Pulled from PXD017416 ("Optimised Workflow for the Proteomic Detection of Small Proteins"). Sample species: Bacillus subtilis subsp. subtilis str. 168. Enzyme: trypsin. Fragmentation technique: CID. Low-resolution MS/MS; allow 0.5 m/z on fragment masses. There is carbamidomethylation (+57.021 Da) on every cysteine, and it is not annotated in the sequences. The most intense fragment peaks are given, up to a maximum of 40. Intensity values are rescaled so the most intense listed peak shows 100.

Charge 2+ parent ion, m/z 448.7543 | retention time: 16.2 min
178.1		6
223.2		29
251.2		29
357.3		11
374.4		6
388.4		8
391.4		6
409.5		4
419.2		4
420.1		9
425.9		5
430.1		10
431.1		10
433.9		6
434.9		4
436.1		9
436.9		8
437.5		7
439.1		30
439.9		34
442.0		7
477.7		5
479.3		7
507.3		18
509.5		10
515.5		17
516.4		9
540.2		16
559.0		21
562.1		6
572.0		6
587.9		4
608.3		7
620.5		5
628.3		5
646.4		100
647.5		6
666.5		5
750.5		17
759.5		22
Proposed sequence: HIGTMPLK (very strong, 99%)
Modified residues: none
Elemental formula: C40H69N11O10S
Calculated mass: 895.4950 Da
Precursor mass error: -1.0 ppm
Backbone bonds with an ion: 4 of 7
Species: Bacillus subtilis
Measured neutral mass: 895.494 Da
Cleavage: one end was not made by the enzyme
Residues whose order the peaks leave open: G3-M5, P6-L7
Peak labels: 357.3 y(3); 646.4 y(6); 759.5 y(7); 251.2 b(2); 540.2 b(5); 750.5 b(7); 628.3 y(6)-H2O; 391.4 b(4)-H2O; 223.2 a(2); 439.9 p-H2O 2+; 647.5 y(6) M+1